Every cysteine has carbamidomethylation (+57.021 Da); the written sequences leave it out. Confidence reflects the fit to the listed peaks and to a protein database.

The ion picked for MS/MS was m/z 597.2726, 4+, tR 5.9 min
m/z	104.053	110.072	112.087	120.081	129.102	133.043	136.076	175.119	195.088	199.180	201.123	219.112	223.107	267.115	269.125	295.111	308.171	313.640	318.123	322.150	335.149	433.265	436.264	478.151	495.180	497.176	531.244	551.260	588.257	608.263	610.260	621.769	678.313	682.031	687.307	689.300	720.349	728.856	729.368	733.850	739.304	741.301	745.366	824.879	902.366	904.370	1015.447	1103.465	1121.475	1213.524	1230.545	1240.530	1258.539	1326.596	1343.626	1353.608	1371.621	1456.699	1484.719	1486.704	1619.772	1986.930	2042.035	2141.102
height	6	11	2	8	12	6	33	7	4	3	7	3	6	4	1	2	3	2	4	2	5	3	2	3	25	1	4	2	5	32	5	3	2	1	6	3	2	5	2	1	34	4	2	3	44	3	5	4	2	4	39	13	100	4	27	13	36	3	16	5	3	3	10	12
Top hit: ERMNGTCSKGHLLYMLCCR
Confidence in the match: 0.99
Calculated monoisotopic mass: 2385.0633 Da
Intensity explained: 79%
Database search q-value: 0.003
Source protein: Alpha-defensin 24 (Defa24, Q5G865)
Measured neutral mass: 2385.061 Da
Order not shown by the fragments: E1-G5, C7-G10
Peak identities:
1258.539  b(11)
902.366  y(6)
1230.545  a(11)
1371.621  b(12)
739.304  y(5)
136.076  immonium Y
608.263  y(4)
1343.626  a(12)
495.180  y(3)
1484.719  b(13)
1353.608  b(12)-H2O
1240.530  b(11)-H2O
110.072  immonium H
175.119  y(1)
133.043  immonium C(cam)
104.053  immonium M
1015.447  y(7)
335.149  y(2)
588.257  b(5)
1103.465  b(10)-H2O
318.123  y(2)-NH3
195.088  int(GH)
267.115  int(YM-CO)
689.300  b(6)
308.171  int(GHL)
478.151  y(3)-NH3
112.087  immonium R-NH3
295.111  int(YM)
436.264  int(KGHL)
1121.475  b(10)
733.850  b(13)-H2O^2
269.125  b(2)-NH3

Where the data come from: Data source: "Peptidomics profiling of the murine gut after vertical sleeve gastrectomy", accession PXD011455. The sample material stems from Mus musculus. Experimental condition: extract: 80% acetonitrile supernatant, HLB solid phase extraction, reduced and alkylated peptides. Peptides analyzed as is, no protease digest. Tandem mass spectra were obtained on Q Exactive.